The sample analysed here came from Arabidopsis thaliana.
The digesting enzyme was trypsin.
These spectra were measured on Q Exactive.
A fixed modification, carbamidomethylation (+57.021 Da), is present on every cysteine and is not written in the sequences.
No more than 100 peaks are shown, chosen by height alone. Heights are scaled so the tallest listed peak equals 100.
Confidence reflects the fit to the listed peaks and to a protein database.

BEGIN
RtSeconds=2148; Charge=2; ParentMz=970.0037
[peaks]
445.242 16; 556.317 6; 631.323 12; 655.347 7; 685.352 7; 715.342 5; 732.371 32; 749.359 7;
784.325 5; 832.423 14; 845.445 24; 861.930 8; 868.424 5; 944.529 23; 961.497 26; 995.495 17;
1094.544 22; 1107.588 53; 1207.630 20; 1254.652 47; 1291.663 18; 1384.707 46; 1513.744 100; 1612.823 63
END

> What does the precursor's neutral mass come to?
Taking the proton mass 1.00728 off the m/z and then multiplying by 2 gives 1937.993 Da.

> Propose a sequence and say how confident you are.
KAQVEEFYVITWNSPK
Chance of being right: 0.99

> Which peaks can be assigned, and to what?
445.24 = y4, 556.32 = b5, 631.32 = y5, 685.35 = b6, 715.34 = y6-NH3, 732.37 = y6, 832.42 = b7, 845.45 = y7, 861.93 = y14-NH3++, 944.53 = y8, 961.50 = parent-NH3++, 995.50 = b8, 1094.54 = b9, 1107.59 = y9, 1207.63 = b10, 1254.65 = y10, 1291.66 = b11-NH3

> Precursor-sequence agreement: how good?
We calculate m/z 970.0016, so the error is +2.1 ppm.

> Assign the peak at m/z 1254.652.
m/z: 1254.652 | Ion: y10 | Description: the last 10 residues (FYVITWNSPK), charge 1+

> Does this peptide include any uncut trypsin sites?
Missed sites: 1, after K1.

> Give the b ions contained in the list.
b5, b6, b7, b8, b9 and b10.